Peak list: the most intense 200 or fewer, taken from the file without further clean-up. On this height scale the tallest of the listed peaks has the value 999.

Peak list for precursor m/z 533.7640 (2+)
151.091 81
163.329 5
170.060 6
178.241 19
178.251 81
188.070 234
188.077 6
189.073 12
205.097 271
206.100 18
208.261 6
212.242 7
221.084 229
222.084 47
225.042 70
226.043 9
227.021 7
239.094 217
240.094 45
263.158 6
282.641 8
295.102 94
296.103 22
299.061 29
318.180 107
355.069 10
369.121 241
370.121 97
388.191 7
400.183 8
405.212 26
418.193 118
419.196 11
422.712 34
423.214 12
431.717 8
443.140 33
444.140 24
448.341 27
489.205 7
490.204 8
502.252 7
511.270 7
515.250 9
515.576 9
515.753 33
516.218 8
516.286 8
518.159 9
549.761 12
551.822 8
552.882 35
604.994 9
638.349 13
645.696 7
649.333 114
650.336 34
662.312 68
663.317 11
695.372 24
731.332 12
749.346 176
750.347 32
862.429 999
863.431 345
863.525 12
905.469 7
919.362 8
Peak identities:
- 205.097: y1 +W
- 318.180: y2 +L
- 405.212: y3 +S
- 649.333: y5 +PF
- 418.193: b4
- 662.312: b6 +PF
- 749.346: b7 +S
- 862.429: b8 +L
- 431.717: b8²⁺
- 400.183: b4-H2O
- 731.332: b7-H2O
- 422.712: b8-H2O²⁺
- 206.100: y1 13C
- 419.196: b4 13C
- 423.214: b8-H2O²⁺ 13C
- 650.336: y5 13C
- 663.317: b6 13C
- 750.347: b7 13C
- 863.431: b8 13C
First choice: KSSDPFSLW (prob. 0.99)
Modifications: none
Molecular formula: C50H71N11O15
Calculated mass: 1065.5131 Da
Mass error: +0.3 ppm
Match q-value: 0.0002
From protein: Ubiquitin carboxyl-terminal hydrolase 34 (USP34, Q70CQ2)
Position in protein: 141-149
Precursor neutral mass: 1065.513 Da
Order not shown by the fragments: K1-D4, P5-F6

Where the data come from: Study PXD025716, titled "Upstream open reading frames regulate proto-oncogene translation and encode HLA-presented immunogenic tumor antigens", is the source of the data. The sample material stems from Homo sapiens. Experimental condition: material: CD34-enriched hematopoietic progenitor cells from mobilized blood; clinical group: benign (no hematological malignancy); extract: HLA class I peptides (W6/32 immunoaffinity); method: nano-LC-MS/MS, Orbitrap Fusion Lumos, CID, positive. No digest: the peptides were measured without adding a protease. Fragmentation mode: CID.